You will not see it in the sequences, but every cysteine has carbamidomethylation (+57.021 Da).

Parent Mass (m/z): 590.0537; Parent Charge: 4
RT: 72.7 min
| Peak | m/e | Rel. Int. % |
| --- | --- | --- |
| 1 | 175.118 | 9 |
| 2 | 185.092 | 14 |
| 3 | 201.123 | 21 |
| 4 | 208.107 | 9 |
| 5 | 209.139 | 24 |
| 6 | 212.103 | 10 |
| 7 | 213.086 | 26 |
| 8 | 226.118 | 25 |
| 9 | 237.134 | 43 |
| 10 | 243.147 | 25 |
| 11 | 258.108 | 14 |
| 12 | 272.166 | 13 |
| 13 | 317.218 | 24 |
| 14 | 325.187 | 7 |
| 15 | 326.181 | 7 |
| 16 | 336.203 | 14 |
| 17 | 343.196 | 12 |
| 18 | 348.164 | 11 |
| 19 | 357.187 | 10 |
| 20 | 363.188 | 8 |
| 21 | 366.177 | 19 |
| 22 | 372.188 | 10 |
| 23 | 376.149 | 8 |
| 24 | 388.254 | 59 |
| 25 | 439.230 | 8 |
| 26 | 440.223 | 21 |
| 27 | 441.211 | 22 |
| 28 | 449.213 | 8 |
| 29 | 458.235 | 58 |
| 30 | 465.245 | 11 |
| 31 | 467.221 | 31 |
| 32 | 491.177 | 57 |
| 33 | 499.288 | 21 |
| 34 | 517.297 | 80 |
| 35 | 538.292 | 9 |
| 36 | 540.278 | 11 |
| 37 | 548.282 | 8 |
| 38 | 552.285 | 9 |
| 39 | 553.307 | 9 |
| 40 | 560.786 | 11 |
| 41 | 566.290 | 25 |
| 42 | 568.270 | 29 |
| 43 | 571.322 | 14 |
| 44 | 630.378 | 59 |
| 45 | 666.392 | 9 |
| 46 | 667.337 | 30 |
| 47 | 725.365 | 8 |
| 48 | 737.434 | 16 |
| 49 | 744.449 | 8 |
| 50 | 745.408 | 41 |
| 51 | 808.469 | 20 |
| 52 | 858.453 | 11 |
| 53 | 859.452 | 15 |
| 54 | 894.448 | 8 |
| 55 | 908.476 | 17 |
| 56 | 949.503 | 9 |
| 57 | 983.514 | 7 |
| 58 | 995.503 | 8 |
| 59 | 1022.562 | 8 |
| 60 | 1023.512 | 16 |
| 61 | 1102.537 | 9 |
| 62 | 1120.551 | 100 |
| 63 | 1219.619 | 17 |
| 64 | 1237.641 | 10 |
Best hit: NKNTLTTEVHVPDYDIEAGIK (prob. 0.99)
Intensity explained: 73%
Cleavages seen: 13 of 20
From protein: Apolipoprotein B-100 (apoba, A0A1S3SQ44)
Protein positions: 1038-1058
Taxon: Salmo salar
Neutral mass: 2356.186 Da
Order not fixed by the main ion series: N1-K2, T6-H10, G19-K21
Assignments: 185.092 [PD-CO internal], 209.139 [VH-CO internal], 213.086 [PD internal], 226.118 [b2-NH3], 237.134 [VH internal], 243.147 [b2], 258.108 [EAG internal], 317.218 [y3], 336.203 [VHV internal], 348.164 [EVH-H2O internal], 357.187 [b3], 366.177 [EVH internal], 376.149 [PDY internal], 388.254 [y4], 440.223 [b4-H2O], 441.211 [b4-NH3], 449.213 [HVPD internal], 458.235 [b4], 465.245 [EVHV internal], 467.221 [TEVH internal], 491.177 [PDYD internal], 499.288 [y5-H2O], 517.297 [y5], 553.307 [b5-H2O], 560.786 [y10 2+], 571.322 [b5], 630.378 [y6], 725.365 [b13 2+], 745.408 [y7], 908.476 [y8], 983.514 [b9-H2O], 1023.512 [y9], 1102.537 [y10-H2O], 1120.551 [y10], 1219.619 [y11], 1237.641 [b11]

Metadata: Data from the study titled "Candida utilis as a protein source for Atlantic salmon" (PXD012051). Source species: Salmo salar. Sample conditions: material: blood plasma. Digestion protease: trypsin. The instrument used was Q Exactive.